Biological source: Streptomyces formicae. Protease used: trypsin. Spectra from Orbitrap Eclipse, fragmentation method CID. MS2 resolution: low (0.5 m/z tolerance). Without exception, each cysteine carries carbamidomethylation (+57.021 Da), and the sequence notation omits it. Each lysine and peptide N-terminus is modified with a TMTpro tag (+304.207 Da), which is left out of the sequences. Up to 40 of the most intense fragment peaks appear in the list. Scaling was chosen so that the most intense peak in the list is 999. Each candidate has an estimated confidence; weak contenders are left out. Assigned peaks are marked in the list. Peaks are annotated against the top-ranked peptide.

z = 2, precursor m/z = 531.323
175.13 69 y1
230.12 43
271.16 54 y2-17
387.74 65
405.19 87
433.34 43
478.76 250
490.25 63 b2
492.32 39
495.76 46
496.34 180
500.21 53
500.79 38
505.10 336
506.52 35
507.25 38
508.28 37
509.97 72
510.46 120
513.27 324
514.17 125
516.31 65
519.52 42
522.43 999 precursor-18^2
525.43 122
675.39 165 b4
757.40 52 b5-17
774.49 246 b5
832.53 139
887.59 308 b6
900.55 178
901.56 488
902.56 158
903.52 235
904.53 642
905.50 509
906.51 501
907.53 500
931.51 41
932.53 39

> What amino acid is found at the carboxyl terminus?
R = arginine.

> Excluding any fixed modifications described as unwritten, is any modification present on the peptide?
No, there is none to report.

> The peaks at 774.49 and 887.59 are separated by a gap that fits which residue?
The observed gap, 113.10, agrees with the residue mass of leucine or isoleucine (L/I), 113.08.

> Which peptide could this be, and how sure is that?
GQGQVLR [good, 85%]; another sequence or form [speculative, 15%]

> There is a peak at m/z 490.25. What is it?
m/z 490.25 represents b2, namely the first 2 residues (GQ), charge 1+.

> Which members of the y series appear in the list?
y1.